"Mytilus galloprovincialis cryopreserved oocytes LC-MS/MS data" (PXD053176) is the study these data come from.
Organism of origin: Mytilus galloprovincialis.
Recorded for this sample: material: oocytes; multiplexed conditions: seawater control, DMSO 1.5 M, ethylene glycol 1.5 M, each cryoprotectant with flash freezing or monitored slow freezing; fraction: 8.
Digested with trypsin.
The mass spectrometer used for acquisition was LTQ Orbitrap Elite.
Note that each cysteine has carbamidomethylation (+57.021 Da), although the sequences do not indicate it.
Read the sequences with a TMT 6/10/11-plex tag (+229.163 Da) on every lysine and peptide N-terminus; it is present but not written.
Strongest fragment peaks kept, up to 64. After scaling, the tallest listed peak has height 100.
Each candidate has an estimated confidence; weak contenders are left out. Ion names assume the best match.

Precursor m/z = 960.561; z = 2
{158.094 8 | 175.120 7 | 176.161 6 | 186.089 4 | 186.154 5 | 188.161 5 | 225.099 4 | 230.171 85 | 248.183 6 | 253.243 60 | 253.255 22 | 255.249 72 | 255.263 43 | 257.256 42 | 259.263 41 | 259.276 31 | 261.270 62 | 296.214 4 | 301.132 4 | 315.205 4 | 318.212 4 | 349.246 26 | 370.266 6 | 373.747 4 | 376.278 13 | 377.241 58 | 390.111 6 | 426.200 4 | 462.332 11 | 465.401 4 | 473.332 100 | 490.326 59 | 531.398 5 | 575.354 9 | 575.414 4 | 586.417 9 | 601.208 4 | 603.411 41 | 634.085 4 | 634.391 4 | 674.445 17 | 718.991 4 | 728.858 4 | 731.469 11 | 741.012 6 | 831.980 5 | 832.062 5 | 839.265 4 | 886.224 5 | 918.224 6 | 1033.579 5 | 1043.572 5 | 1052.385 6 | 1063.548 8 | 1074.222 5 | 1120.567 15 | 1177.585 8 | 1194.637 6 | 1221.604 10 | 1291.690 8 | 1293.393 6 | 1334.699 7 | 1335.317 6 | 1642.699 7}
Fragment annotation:
230.17 → cleaved tag
349.25 → a1
376.28 → y1
377.24 → b1
390.11 → internal-GCGD
462.33 → a2
473.33 → y2
490.33 → b2
575.41 → a3
586.42 → y3
603.41 → b3
674.45 → b4
731.47 → b5
1063.55 → b8
1120.57 → b9
1334.70 → b11
Shortlist:
1. FLLAGCGDGTIIPK: 0.99
Elemental formula: C82[13C]8H148N18[15N]2O23S
Cleavages seen: 10 of 13
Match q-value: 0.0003
Order not shown by the fragments: C6-D8, T10-I11